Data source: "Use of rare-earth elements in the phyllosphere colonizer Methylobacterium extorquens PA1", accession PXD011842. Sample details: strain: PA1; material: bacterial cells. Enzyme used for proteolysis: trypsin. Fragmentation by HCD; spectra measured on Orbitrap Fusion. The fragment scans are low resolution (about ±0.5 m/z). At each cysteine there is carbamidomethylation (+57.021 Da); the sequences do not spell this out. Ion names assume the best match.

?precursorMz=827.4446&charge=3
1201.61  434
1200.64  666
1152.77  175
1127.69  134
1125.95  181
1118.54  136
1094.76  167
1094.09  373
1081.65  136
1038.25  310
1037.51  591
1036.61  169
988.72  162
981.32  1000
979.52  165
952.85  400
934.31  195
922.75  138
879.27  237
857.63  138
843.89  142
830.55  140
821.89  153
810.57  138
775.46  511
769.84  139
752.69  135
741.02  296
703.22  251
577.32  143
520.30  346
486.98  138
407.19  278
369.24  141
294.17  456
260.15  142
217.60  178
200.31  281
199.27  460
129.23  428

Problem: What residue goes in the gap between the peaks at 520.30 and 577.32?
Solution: They sit 57.02 apart, and that matches glycine (G) (residue mass 57.02).

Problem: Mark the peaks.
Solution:
981.32  y17++
1200.64  y10+
1037.51  y18++
775.46  y20+++
294.17  b3+
1201.61  y10+ 13C
129.23  a2+ or y1-H2O+
952.85  y16++
1094.09  y19++
520.30  b5+
407.19  b4+
879.27  y15++
1152.77  b11+
988.72  y8+
577.32  b6+
260.15  y2+
1081.65  b10+

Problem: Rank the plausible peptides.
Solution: {"VGHLLGFLDEAKPDVVCLQELK": "99%"}